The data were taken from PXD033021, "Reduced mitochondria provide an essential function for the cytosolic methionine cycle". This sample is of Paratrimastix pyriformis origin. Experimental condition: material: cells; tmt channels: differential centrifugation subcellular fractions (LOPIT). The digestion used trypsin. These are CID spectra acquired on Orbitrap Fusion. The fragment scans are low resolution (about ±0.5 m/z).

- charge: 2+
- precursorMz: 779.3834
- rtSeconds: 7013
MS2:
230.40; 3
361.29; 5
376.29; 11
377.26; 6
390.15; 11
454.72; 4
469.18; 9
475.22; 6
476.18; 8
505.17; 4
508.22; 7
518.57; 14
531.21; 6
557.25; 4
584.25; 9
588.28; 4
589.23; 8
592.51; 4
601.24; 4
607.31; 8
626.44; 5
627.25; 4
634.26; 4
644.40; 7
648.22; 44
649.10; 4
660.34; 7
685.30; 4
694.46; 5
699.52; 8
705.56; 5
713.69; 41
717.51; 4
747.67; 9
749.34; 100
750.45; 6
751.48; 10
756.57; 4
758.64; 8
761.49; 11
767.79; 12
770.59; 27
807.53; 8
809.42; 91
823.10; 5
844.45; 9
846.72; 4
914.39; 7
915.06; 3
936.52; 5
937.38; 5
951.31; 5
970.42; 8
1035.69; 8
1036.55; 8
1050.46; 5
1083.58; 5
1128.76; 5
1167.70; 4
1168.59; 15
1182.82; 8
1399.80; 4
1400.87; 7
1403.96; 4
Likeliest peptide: (tmt)-MFVSDPFDQSR
Reliability: very high
Molecular formula: C66[13C]4H105N16[15N]O21S; Monoisotopic mass: 1556.7496 Da; Error: +1.7 ppm; Bond coverage: 7 of 10; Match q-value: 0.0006
Interpreted peaks:
- y6, 749.34
- b5, 809.42
- p-H2O^2+, 770.59
- b8, 1168.59
- y3, 390.15
- b3, 607.31
- y8^2+, 476.18
- b3-H2O, 589.23
- b2, 508.22
- y6 isotope, 750.45
- y9, 1050.46
- y8, 951.31
- b1, 361.29
- b4, 694.46
- y5-H2O, 634.26
- y4, 505.17